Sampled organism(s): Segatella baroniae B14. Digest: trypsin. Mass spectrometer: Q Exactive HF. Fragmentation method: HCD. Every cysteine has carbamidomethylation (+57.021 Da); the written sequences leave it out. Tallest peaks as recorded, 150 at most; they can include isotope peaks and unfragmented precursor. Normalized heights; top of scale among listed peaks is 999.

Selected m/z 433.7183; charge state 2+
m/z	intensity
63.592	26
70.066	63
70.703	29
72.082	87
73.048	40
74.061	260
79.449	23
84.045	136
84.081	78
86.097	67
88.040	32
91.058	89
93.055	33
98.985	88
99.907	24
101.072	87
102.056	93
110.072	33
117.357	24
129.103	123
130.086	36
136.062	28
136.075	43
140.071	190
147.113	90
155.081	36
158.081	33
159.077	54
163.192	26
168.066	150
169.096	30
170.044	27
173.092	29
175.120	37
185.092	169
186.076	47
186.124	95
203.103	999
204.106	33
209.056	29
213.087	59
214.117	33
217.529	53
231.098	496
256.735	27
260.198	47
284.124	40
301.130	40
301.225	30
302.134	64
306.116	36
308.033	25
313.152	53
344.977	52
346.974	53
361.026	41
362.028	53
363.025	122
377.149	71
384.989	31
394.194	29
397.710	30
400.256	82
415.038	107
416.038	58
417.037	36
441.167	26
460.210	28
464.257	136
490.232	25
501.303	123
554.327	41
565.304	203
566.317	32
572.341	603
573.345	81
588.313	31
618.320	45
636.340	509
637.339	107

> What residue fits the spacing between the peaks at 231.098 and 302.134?
The peaks are 71.036 apart, matching alanine (A) with residue mass 71.037.

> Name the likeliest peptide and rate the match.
{"TEATGM[Oxidation]IK": 0.99}

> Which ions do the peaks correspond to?
147.11 is y1 +K; 260.20 is y2 +I; 464.26 is y4 +GM[Oxidation]; 565.30 is y5 +T; 636.34 is y6 +A; 231.10 is b2 +TE; 302.13 is b3 +A; 460.21 is b5 +TG; 129.10 is y1-H2O; 130.09 is y1-NH3; 400.26 is y4-CH4SO; 501.30 is y5-CH4SO; 572.34 is y6-CH4SO; 618.32 is y6-H2O; 213.09 is b2-H2O; 284.12 is b3-H2O; 74.06 is a1; 203.10 is a2; 155.08 is internal AT-H2O; 159.08 is internal TG; 173.09 is internal AT; 377.15 is internal ATGM[Oxidation]; 84.05 is Imm-E-H2O; 84.08 is Imm-K-NH3; 86.10 is Imm-L/I; 102.06 is Imm-E; 204.11 is a2 isotope; 573.35 is y6-CH4SO isotope; 637.34 is y6 isotope

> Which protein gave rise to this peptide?
Uncharacterized protein (PBR_0173, D8DZW6), residues 406 to 413.

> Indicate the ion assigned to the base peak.
The identity of the m/z 203.103 peak is a2: the first 2 residues (TE), charge 1+, minus CO.

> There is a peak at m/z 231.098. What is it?
Ion: b2. m/z: 231.098. Corresponds to the first 2 residues (TE), charge 1+.